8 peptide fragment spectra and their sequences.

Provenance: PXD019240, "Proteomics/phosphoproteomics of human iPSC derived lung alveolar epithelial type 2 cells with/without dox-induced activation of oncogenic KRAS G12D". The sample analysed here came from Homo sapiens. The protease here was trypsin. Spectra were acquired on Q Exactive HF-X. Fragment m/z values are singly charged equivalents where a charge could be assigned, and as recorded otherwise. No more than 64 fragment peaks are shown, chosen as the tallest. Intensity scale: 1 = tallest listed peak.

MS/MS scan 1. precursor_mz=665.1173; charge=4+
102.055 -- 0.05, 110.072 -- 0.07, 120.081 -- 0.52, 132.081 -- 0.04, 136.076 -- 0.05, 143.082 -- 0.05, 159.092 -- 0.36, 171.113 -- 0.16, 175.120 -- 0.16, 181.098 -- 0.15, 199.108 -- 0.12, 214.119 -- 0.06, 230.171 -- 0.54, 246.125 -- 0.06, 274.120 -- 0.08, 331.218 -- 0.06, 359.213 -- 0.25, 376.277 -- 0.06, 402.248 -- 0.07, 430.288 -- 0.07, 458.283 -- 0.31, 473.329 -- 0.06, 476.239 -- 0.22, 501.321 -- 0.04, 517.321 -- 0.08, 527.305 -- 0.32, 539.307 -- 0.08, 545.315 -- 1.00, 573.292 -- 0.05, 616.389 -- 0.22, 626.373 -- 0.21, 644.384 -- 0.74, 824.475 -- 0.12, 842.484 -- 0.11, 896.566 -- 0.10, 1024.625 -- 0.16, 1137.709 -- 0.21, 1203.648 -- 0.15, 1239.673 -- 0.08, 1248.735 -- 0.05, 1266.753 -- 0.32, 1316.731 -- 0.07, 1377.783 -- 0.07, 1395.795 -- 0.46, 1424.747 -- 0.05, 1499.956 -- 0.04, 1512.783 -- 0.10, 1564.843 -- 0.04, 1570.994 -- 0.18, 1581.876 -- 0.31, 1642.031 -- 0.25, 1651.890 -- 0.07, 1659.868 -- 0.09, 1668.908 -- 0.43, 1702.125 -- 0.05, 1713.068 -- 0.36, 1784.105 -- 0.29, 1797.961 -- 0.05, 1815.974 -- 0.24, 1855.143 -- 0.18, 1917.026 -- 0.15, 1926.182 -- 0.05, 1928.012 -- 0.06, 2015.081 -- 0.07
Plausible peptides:
#1 (+229.16)-EVSVPTFSWEEIQK(+229.16)HNLR (high, 99%)
Bonds covered: 16 of 17
Protein match: Acyl-CoA 6-desaturase (FADS2, O95864)
Position in protein: 15-32
Fragment assignments:
b3: 545.315
b4: 644.384
tag ion: 230.171
immonium F: 120.081
y9: 1395.795
y11: 1668.908
immonium W: 159.092
b3-H2O: 527.305
y8: 1266.753
y10: 1581.876
b2: 458.283
b1: 359.213
y12: 1815.974
a4: 616.389
y7: 1137.709
b4-H2O: 626.373
y6: 1024.625
int PT-CO: 171.113
y1: 175.120
y13: 1917.026
int PT-H2O: 181.098
b6-H2O: 824.475
int PT: 199.108
b6: 842.484
y5: 896.566
y4: 539.307
a3: 517.321
int SW: 274.120
y11-NH3: 1651.890
y9-H2O: 1377.783
a2: 430.288
immonium H: 110.072
y3: 402.248
int SW-CO: 246.125
a1: 331.218
immonium E: 102.055
y12-H2O: 1797.961
y8-H2O: 1248.735
y10-NH3: 1564.843

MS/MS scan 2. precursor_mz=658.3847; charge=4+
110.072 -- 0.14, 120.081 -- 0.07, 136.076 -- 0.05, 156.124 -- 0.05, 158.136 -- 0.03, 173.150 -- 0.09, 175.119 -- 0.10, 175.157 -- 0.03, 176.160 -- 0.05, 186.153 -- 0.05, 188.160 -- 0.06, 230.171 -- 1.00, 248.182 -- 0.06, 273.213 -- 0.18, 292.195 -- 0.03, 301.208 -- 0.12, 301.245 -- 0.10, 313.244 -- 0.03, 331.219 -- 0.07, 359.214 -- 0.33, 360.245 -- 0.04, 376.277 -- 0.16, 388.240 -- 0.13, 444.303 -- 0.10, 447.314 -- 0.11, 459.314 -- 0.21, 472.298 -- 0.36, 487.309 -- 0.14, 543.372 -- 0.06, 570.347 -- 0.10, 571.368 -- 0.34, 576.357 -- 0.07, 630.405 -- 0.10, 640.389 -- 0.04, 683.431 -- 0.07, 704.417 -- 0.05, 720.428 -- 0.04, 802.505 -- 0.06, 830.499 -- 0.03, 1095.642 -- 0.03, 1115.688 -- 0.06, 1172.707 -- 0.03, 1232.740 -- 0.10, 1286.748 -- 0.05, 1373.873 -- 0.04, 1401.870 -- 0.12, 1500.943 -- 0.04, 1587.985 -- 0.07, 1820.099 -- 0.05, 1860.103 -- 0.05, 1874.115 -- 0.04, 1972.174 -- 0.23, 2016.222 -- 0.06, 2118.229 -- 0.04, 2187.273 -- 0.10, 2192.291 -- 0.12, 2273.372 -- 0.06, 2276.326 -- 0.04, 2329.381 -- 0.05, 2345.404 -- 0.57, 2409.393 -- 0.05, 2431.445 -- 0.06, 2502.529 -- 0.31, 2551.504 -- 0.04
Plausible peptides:
#1 (+229.16)-ASVM(+15.99)LFM(+15.99)K(+229.16)GNK(+229.16)QEAK(+229.16) (high, 99%)
Bonds covered: 8 of 14
Protein match: Glutaredoxin-3 (GLRX3, O76003)
Position in protein: 246-260
Fragment assignments:
tag ion: 230.171
a3: 459.314
a1: 273.213
y1: 376.277
b3: 487.309
b2: 388.240
b1: 301.208
y2: 447.314
y7: 1232.740
b4-CH4SO: 570.347
y3: 576.357
immonium F: 120.081
b5-CH4SO: 683.431
y4: 704.417
y10-CH4SO: 1820.099
a2: 360.245
b6-CH4SO: 830.499

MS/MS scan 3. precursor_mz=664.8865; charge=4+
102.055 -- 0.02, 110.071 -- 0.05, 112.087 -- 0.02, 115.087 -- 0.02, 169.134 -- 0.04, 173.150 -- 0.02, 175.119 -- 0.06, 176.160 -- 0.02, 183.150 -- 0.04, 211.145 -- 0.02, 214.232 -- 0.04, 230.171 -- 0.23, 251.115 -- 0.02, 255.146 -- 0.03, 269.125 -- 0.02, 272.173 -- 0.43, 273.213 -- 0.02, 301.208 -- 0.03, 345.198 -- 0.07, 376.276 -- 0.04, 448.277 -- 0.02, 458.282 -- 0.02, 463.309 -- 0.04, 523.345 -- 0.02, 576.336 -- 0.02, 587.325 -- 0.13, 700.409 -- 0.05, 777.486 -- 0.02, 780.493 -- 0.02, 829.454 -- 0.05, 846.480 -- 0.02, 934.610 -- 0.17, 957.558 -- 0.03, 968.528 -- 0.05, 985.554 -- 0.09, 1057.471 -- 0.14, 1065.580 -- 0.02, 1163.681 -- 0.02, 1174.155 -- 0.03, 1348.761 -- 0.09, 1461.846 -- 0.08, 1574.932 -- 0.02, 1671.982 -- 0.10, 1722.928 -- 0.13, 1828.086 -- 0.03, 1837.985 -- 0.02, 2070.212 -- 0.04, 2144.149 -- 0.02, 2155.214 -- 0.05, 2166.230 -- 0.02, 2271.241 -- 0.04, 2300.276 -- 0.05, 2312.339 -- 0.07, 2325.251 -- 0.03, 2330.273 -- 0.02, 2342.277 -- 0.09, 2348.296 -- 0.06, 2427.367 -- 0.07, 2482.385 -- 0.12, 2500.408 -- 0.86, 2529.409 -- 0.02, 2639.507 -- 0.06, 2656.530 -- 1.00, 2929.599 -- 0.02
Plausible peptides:
#1 (+229.16)-DLEIERPILGQNDNK(+229.16)SK(+229.16) (high, 99%)
Bonds covered: 13 of 16
Protein match: Protein NDRG3 (NDRG3, Q9UGV2)
Position in protein: 234-250
Fragment assignments:
parent: 2656.530
tag ion: 230.171
y4: 934.610
b3: 587.325
b13: 1722.928
y11: 1671.982
b6: 985.554
y8: 1348.761
y9: 1461.846
b1: 345.198
y16: 2312.339
b5: 829.454
b6-NH3: 968.528
b4: 700.409
y1: 376.276
y2: 463.309
y14: 2070.212
a6: 957.558
y12: 1828.086
b7-NH3: 1065.580
immonium R-NH3: 112.087
y6: 1163.681
b2: 458.282
immonium E: 102.055
y10: 1574.932

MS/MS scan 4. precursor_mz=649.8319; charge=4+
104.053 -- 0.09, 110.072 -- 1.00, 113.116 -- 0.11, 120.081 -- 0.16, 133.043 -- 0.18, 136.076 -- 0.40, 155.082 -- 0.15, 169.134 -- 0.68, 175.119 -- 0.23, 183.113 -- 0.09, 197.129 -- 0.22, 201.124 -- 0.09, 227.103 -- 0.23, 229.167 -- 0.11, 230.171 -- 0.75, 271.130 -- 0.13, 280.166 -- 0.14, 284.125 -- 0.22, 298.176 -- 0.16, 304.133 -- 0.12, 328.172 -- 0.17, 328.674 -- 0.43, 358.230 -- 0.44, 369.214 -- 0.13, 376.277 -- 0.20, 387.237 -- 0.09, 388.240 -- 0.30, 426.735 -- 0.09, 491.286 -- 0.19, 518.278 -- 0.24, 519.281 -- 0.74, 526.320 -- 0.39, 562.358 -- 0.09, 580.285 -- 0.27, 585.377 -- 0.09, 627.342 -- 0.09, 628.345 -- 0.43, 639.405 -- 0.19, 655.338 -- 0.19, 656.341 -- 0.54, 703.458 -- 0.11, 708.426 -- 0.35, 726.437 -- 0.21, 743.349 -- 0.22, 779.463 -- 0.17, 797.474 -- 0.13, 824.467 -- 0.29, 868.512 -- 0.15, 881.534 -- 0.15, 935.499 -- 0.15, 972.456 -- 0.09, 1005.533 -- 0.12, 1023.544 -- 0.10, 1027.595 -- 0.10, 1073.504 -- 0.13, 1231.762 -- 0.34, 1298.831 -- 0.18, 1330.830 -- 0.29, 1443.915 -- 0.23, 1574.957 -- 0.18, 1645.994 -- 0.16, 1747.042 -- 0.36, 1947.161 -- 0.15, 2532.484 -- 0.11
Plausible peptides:
#1 (+229.16)-QPALSAAC(+57.02)LGPEVTTQYGGQYR (high, 99%)
Bonds covered: 11 of 21
Protein match: Acylamino-acid-releasing enzyme (APEH, P13798)
Position in protein: 23-44
Fragment assignments:
tag ion: 230.171
b1: 358.230
immonium Y: 136.076
b3: 526.320
b5-H2O: 708.426
y5: 580.285
y1: 175.119
y6: 743.349
int GPE: 284.125
b5: 726.437
b4: 639.405
immonium C(cam): 133.043
b6-H2O: 779.463
b7: 868.512
b6: 797.474
int PALS: 369.214
y9: 1073.504
y8: 972.456

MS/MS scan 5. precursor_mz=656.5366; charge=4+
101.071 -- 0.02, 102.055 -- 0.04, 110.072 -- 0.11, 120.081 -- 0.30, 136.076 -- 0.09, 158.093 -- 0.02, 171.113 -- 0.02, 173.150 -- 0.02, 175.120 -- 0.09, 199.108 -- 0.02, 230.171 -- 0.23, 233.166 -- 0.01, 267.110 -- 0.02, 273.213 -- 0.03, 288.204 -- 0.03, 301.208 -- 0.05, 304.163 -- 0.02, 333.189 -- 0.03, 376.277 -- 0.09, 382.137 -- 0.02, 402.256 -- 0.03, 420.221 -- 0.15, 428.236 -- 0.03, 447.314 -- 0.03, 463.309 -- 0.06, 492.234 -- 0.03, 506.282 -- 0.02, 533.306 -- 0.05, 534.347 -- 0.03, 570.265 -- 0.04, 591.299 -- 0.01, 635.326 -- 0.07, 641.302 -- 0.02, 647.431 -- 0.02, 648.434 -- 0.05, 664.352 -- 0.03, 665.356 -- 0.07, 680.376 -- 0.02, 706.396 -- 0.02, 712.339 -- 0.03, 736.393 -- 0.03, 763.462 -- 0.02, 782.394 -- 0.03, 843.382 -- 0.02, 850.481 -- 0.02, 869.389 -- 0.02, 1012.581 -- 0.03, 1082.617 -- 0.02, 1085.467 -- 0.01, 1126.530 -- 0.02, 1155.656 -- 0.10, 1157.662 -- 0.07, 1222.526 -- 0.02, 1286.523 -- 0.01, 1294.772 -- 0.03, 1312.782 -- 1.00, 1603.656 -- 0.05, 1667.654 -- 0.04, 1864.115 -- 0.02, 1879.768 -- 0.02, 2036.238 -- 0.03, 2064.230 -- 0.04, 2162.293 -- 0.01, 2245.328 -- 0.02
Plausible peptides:
#1 (+229.16)-M(+15.99)DYYDSEHHEDFEFISGTR (fairly high, 90%)
Bonds covered: 8 of 18
Protein match: Bifunctional 3'-phosphoadenosine 5'-phosphosulfate synthase 1 (PAPSS1, O43252)
Position in protein: 572-590
Fragment assignments:
immonium F: 120.081
tag ion: 230.171
y4: 420.221
immonium H: 110.072
y1: 175.120
immonium Y: 136.076
b11-CH4SO: 1603.656
y5: 533.306
immonium E: 102.055
b11: 1667.654
b2-CH4SO: 428.236
b2: 492.234
y3: 333.189
b8-CH4SO: 1222.526
b5-CH4SO: 869.389
y1-NH3: 158.093
int HED: 382.137
y6: 680.376
b13-CH4SO: 1879.768
b7-CH4SO: 1085.467
b3-CH4SO: 591.299
b8: 1286.523

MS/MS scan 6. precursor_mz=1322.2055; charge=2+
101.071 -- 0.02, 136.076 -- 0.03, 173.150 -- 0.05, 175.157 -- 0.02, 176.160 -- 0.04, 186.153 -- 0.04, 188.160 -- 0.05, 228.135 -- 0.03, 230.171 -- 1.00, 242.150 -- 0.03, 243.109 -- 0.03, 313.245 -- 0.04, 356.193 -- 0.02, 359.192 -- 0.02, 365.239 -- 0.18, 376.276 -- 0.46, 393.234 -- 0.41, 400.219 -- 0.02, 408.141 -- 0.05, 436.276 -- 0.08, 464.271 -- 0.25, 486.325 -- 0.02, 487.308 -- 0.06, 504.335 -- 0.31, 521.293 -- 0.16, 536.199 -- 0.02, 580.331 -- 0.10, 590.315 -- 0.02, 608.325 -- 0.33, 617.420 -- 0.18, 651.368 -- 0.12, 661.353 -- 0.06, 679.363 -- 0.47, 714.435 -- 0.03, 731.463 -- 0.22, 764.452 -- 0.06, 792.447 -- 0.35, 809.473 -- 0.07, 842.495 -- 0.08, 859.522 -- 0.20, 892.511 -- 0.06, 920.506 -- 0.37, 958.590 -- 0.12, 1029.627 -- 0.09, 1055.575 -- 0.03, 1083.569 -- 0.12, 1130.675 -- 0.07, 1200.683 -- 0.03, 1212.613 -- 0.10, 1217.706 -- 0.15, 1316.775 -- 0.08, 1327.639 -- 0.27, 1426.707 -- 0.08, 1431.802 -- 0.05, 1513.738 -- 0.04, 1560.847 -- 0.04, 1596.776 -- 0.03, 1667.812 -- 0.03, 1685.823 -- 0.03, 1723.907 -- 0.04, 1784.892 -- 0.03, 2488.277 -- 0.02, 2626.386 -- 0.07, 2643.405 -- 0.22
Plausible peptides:
#1 (+229.16)-YAGSALQYEDVSTAVQNLQK(+229.16) (high, 99%)
Bonds covered: 19 of 19
Protein match: Vacuolar protein sorting-associated protein VTA1 homolog (VTA1, Q9NP79)
Position in protein: 278-297
Fragment assignments:
tag ion: 230.171
b5: 679.363
y1: 376.276
b1: 393.234
b7: 920.506
b6: 792.447
b4: 608.325
y2: 504.335
b10: 1327.639
b2: 464.271
y4: 731.463
parent: 2643.405
y5: 859.522
y3: 617.420
a1: 365.239
b3: 521.293
y9: 1217.706
b8: 1083.569
a5: 651.368
y6: 958.590
b9: 1212.613
a4: 580.331
y7: 1029.627
a2: 436.276
y10: 1316.775
y5-NH3: 842.495
b11: 1426.707
y8: 1130.675
a6: 764.452
y2-NH3: 487.308
b5-H2O: 661.353
a7: 892.511
y11: 1431.802
int YED: 408.141
y13: 1723.907
b12: 1513.738
y12: 1560.847
y9-NH3: 1200.683
a8: 1055.575
int QN: 243.109
y4-NH3: 714.435
int LQ: 242.150
b15: 1784.892
b13-H2O: 1596.776
b14: 1685.823
b14-H2O: 1667.812
immonium Y: 136.076
int VQ: 228.135
b4-H2O: 590.315
y2-H2O: 486.325
int QYED: 536.199
int SALQ: 400.219
int QNL: 356.193
immonium Q: 101.071
int VSTA: 359.192

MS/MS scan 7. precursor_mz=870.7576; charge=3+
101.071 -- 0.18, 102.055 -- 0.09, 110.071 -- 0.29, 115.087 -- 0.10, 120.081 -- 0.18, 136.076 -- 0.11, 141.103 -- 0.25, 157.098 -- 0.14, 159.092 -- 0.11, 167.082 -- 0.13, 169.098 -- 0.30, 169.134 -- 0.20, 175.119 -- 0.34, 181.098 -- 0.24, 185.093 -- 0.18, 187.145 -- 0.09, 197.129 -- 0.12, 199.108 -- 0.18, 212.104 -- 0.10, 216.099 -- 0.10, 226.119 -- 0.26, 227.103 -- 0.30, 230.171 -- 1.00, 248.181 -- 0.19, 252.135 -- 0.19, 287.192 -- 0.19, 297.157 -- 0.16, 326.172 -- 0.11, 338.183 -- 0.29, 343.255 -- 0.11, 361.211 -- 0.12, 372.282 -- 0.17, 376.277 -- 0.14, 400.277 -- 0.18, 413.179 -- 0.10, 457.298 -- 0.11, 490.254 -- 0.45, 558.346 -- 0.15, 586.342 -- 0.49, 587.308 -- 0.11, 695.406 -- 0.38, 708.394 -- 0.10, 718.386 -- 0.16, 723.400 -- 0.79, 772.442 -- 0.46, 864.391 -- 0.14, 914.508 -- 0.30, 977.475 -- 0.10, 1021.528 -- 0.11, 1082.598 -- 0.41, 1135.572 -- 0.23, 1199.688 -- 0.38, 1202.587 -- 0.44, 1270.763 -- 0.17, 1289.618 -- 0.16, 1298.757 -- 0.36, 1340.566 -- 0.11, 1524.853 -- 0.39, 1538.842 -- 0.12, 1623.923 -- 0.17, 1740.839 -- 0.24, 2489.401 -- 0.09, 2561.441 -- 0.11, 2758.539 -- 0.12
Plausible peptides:
#1 (+229.16)-LNEHPSNNWSPQLSYFEYR (high, 99%)
Bonds covered: 12 of 18
Protein match: Laminin subunit gamma-2 (LAMC2, Q13753)
Position in protein: 319-337
Fragment assignments:
tag ion: 230.171
b4: 723.400
b3: 586.342
y9: 1202.587
a4: 695.406
y1: 175.119
immonium H: 110.071
y2: 338.183
b8: 1135.572
immonium F: 120.081
immonium Q: 101.071
y10: 1289.618
a3: 558.346
y6: 864.391
b2: 457.298
b7: 1021.528
immonium W: 159.092
b1: 343.255
immonium Y: 136.076
int PSNN: 413.179
y7: 977.475
immonium E: 102.055

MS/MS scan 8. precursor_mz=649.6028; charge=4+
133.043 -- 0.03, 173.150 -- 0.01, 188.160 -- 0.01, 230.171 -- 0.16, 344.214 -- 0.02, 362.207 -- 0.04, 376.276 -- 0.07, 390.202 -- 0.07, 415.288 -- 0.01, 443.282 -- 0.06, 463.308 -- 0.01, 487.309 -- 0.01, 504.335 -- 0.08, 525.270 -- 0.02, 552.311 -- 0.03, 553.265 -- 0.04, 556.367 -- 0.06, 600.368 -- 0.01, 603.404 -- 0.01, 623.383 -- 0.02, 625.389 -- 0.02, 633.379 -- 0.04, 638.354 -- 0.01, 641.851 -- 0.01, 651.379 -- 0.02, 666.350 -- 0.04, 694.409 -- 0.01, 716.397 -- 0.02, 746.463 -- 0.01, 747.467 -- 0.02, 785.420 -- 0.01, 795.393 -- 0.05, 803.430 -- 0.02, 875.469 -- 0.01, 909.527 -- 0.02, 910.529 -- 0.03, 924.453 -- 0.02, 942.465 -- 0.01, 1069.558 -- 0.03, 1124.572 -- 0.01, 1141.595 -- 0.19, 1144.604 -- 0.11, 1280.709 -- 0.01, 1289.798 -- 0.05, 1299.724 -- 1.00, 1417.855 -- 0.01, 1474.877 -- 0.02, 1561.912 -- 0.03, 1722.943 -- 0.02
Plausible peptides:
#1 (+229.16)-NVLC(+57.02)SAC(+57.02)SGQGGK(+229.16)SGAVQK(+229.16) (high, 99%)
Bonds covered: 12 of 18
Protein match: DnaJ homolog subfamily A member 2 (DNAJA2, O60884)
Position in protein: 140-158
Fragment assignments:
tag ion: 230.171
y2: 504.335
y1: 376.276
b2: 443.282
b3: 556.367
y9: 1289.798
immonium C(cam): 133.043
y12: 1561.912
y11: 1474.877
b4: 716.397
b5: 803.430
b1: 344.214
y2-NH3: 487.309
b5-H2O: 785.420
y10: 1417.855
a2: 415.288
y3: 603.404